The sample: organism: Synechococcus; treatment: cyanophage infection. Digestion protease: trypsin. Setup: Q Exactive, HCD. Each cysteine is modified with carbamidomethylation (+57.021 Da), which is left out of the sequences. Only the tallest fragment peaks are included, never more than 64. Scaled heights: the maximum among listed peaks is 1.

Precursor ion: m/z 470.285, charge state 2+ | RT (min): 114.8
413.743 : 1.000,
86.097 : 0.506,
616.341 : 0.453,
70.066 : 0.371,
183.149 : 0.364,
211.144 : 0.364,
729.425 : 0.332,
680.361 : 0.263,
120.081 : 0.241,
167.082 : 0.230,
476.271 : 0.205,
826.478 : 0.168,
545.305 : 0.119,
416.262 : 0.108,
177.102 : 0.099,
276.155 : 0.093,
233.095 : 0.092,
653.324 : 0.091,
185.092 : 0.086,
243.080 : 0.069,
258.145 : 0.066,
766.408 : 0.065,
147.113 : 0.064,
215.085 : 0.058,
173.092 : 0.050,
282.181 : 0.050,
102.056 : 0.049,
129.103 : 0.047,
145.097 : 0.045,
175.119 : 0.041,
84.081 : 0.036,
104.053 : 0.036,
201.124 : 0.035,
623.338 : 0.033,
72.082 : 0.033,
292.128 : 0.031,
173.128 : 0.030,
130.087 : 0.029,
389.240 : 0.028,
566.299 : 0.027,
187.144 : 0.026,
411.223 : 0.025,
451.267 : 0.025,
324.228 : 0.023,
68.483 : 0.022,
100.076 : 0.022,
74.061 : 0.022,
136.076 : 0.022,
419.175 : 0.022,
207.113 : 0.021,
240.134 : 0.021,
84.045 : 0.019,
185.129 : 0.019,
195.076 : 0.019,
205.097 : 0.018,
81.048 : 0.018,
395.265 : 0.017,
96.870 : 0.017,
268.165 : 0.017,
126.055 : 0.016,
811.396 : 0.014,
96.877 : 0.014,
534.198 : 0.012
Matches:
#1 IPLAEGLAR (99%)
Calculated mass: 938.5549 Da
Bonds covered: 6 of 8
Annotated peaks: {"70.07": "imm. P", "84.05": "imm. E-H2O", "86.10": "imm. L/I", "102.06": "imm. E", "175.12": "y1", "183.15": "a2", "185.13": "LA internal", "211.14": "b2", "282.18": "PLA internal", "324.23": "b3", "395.27": "b4", "411.22": "PLAE internal", "413.74": "y8 2+", "416.26": "y4", "545.31": "y5", "616.34": "y6", "729.43": "y7", "826.48": "y8"}